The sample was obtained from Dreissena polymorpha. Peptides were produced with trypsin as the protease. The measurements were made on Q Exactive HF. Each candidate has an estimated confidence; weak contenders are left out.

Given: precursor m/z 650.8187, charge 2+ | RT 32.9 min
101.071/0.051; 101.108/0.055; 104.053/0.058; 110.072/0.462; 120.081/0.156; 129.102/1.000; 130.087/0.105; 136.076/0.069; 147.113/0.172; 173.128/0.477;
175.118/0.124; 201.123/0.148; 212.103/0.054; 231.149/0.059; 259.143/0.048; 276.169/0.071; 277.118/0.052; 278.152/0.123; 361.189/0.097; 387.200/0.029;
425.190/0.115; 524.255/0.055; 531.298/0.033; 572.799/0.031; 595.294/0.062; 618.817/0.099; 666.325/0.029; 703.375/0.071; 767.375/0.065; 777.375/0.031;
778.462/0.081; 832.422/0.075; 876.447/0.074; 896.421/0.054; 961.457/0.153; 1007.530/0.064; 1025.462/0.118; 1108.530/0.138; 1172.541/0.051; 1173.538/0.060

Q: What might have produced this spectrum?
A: KFEETAAVM(ox)MK
Estimated confidence: very likely, 95%
Other possibilities: none in contention

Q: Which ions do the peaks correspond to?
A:
147.113 → y1
278.152 → y2
425.190 → y3
524.255 → y4
595.294 → y5
666.325 → y6
767.375 → y7
896.421 → y8
1025.462 → y9
1172.541 → y10
276.169 → b2
777.375 → b7
876.447 → b8
129.102 → y1-H2O
130.087 → y1-NH3
361.189 → y3-CH4SO
531.298 → y5-CH4SO
703.375 → y7-CH4SO
832.422 → y8-CH4SO
961.457 → y9-CH4SO
1108.530 → y10-CH4SO
259.143 → b2-NH3
387.200 → b3-H2O
101.108 → a1
618.817 → prec-CH4SO 2+
104.053 → imm(M)
120.081 → imm(F)
1173.538 → y10 isotope

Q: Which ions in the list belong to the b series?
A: b2, b7 and b8.

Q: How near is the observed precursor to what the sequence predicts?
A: Theory gives m/z 650.8174; the error is then +2.0 ppm.